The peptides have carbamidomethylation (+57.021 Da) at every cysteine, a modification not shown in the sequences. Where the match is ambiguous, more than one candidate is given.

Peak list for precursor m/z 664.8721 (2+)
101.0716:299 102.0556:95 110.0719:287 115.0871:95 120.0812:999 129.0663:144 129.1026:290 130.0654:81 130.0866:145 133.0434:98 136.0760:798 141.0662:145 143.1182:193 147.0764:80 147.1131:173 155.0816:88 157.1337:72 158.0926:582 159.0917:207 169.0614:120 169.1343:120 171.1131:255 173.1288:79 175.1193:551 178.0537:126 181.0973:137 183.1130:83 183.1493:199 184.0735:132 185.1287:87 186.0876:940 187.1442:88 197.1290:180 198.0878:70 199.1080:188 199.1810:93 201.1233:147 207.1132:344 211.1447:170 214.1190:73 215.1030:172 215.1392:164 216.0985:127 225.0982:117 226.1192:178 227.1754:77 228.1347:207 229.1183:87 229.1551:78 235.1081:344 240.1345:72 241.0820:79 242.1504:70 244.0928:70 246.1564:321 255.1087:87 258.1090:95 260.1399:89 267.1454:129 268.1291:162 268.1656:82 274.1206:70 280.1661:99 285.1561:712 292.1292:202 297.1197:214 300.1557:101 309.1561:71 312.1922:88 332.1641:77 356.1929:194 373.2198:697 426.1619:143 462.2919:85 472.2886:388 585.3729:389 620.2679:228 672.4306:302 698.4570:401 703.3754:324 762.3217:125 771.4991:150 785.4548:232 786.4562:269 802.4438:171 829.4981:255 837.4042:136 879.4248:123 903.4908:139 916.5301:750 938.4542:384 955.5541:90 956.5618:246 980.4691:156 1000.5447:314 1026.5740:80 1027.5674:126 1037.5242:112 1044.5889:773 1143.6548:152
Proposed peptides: {"NAVQSMIIVPTR": "99%"}
Mods: none
Molecular formula: C57H101N17O17S
Theoretical neutral mass: 1327.7282 Da
Matched intensity: 36%
Source protein: RNA helicase (A0A1I8IM45)
Protein positions: 105-116
Organism: Macrostomum lignano
Measured neutral mass: 1327.730 Da
Matched peaks: 101.0716: immonium Q; 158.0926: a2; 169.0614: b2-NH3; 175.1193: y1; 186.0876: b2; 267.1454: b3-H2O; 268.1291: b3-NH3; 285.1561: b3; 332.1641: int(SMI); 356.1929: y3-NH3; 373.2198: y3; 472.2886: y4; 585.3729: y5; 698.4570: y6; 829.4981: y7; 916.5301: y8; 1026.5740: y9-H2O; 1027.5674: y9-NH3; 1044.5889: y9; 1143.6548: y10

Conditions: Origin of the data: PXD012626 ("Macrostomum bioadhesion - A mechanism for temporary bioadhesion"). This one is from Macrostomum lignano. The sample: strain: DV1; material: tail tissue; extract: deglycosylated. Proteins were cut into peptides with trypsin. MS2 spectra: HCD, acquired on Q Exactive.